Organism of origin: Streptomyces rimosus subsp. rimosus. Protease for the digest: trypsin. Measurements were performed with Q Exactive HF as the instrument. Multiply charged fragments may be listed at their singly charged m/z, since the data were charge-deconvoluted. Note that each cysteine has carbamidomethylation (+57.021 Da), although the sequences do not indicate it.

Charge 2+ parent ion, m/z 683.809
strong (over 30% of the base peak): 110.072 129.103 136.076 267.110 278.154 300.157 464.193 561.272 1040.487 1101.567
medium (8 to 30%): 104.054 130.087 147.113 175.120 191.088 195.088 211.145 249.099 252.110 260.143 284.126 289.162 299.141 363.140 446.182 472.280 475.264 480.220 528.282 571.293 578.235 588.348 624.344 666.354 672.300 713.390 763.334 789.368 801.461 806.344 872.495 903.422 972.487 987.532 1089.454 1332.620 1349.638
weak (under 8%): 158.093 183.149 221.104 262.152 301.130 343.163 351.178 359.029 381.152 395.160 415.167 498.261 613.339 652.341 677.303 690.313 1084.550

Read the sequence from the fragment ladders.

For the precursor at m/z 683.809 in charge state 2+, the neutral mass is 1365.603 Da.

Start at 19.018 (water plus a proton) and follow the y series from the C-terminus:
y1 147.113: +128.095 = K
y2 278.154: +131.041 = M
y? 561.272: +283.118 = maybe P + W; order not shown
y? 690.313: +129.041 = E
y? 789.368: +99.055 = V
y? 903.422: +114.054 = N
y? 1040.487: +137.065 = H
MH+ exceeds the last y ion by 326.12, corresponding to a gap consistent with Y + Y

From the N-terminus, the b series, with one proton (1.007) as its origin:
b? 464.193: +463.186 = an unread stretch
b? 578.235: +114.042 = N
b? 677.303: +99.068 = V
b? 806.344: +129.041 = E
b? 1089.454: +283.110 = an unread stretch
Spacing between the final b ion and MH+ minus water: 259.15 = maybe K + M; order not shown

Combined: (326.12 Da)HNVE(283.110 Da)MK. These steps give only the mass of each gap.

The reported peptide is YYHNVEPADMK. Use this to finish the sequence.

YY accounts for the 326.12 gap (calc. 326.127).
PAD accounts for the 283.110 gap (calc. 283.117).
Its calculated mass is 1365.602 Da, and the precursor gives 1365.603.

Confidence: 0.99
Ions assigned:
ion	m/z
Imm-M	104.054
Imm-H	110.072
y1-H2O	129.103
y1-NH3	130.087
Imm-Y	136.076
y1	147.113
int HN	252.110
y2-H2O	260.143
y2	278.154
int PAD	284.126
a2	299.141
int YH	301.130
int NVE	343.163
int HNV	351.178
b6-NH3++	395.160
int PADM	415.167
b3-H2O	446.182
b3	464.193
int HNVE	480.220
y5	561.272
b4	578.235
y6-H2O	672.300
b5	677.303
y6	690.313
y7	789.368
b6	806.344
y8	903.422
y9	1040.487
b9	1089.454